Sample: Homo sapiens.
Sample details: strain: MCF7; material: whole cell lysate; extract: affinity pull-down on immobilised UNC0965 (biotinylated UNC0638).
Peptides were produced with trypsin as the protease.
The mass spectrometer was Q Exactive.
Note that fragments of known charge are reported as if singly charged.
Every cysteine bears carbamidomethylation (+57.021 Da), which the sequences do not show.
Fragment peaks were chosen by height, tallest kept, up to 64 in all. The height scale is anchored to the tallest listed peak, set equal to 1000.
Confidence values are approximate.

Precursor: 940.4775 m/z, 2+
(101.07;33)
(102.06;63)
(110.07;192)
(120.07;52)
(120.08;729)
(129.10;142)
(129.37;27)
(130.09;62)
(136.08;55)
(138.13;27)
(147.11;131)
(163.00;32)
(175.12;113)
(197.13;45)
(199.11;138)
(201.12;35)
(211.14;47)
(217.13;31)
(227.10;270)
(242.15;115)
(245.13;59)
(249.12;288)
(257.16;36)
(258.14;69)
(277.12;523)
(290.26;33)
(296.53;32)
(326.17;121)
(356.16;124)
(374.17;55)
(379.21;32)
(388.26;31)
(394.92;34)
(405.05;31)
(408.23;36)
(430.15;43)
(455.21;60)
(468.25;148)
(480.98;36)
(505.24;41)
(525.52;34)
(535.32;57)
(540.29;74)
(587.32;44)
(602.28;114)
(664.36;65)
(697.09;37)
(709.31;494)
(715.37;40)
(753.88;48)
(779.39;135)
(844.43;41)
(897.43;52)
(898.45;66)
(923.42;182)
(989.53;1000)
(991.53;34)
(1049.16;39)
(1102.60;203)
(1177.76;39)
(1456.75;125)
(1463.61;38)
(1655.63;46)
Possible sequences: {"FEFPEQLPLDEFLQK": 0.99}
Mods: none; Matched intensity: 68%; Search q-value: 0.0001; Protein match: Ubiquitin carboxyl-terminal hydrolase 7 (USP7, Q93009); Protein positions: 425-439; Precursor neutral mass: 1878.940 Da
Annotated peaks:
imm. Q 101.07
imm. E 102.06
imm. F 120.08
y1-H2O 129.10
y1-NH3 130.09
y1 147.11
internal-PE-CO 199.11
internal-LP 211.14
internal-FP-CO 217.13
internal-PE 227.10
internal-QL 242.15
internal-FP 245.13
a2 249.12
y2-H2O 257.16
y2-NH3 258.14
b2 277.12
internal-PLD 326.17
internal-EFP 374.17
y3 388.26
internal-PLDE 455.21
internal-PEQL 468.25
y4 535.32
internal-PLDEF 602.28
y5 664.36
y6 779.39
y8 989.53
y9 1102.60
y12 1456.75